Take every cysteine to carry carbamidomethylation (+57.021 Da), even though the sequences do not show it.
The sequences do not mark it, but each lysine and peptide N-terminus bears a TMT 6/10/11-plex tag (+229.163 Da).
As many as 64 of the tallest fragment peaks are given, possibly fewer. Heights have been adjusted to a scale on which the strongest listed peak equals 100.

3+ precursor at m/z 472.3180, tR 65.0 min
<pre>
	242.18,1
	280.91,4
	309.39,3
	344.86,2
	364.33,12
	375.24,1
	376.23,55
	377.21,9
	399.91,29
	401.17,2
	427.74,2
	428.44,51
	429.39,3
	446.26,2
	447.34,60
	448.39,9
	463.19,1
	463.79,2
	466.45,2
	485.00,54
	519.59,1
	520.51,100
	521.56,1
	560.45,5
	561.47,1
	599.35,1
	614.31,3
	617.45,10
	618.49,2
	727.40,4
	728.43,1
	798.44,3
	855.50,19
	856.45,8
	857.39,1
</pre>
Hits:
  TLVALAGLAK [secure]
PTMs: only the fixed ones; Formula: C60[13C]8H121N13[15N]2O16; Cleavages seen: 6 of 9; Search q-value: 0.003; From protein: Calponin-3 (CNN3, Q15417); Species: Homo sapiens; Peptide ends: one end was not made by the enzyme; Order not fixed by the main ion series: T1-A4
Identified fragments:
<pre>
	242.18,1 ?
	280.91,4 y(3)++
	309.39,3 y(4)++
	344.86,2 y(5)++
	364.33,12 b(5)++
	375.24,1 ?
	376.23,55 y(1)
	377.21,9 y(1) isotope
	399.91,29 b(6)++
	401.17,2 ?
	427.74,2 ?
	428.44,51 b(7)++
	429.39,3 ?
	446.26,2 ?
	447.34,60 y(2)
	448.39,9 y(2) isotope
	463.19,1 ?
	463.79,2 ?
	466.45,2 ?
	485.00,54 b(8)++
	519.59,1 ?
	520.51,100 b(9)++
	521.56,1 ?
	560.45,5 y(3)
	561.47,1 y(3) isotope
	599.35,1 ?
	614.31,3 b(4)
	617.45,10 y(4)
	618.49,2 y(4) isotope
	727.40,4 b(5)
	728.43,1 b(5) isotope
	798.44,3 b(6)
	855.50,19 b(7)
	856.45,8 b(7) isotope
	857.39,1 ?
</pre>

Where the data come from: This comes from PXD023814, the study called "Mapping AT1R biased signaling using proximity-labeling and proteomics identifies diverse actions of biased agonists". Sample from Homo sapiens. Sample conditions: material: cells (streptavidin-enriched proximity-labeled proteins); genotype: doxycycline-inducible AT1R-APEX overexpression; extract: biotin-streptavidin enrichment; method: TMT multiplexed labeling, Orbitrap. Proteins were proteolysed with trypsin. Precursors were fragmented using CID. MS2 resolution: low (0.5 m/z tolerance).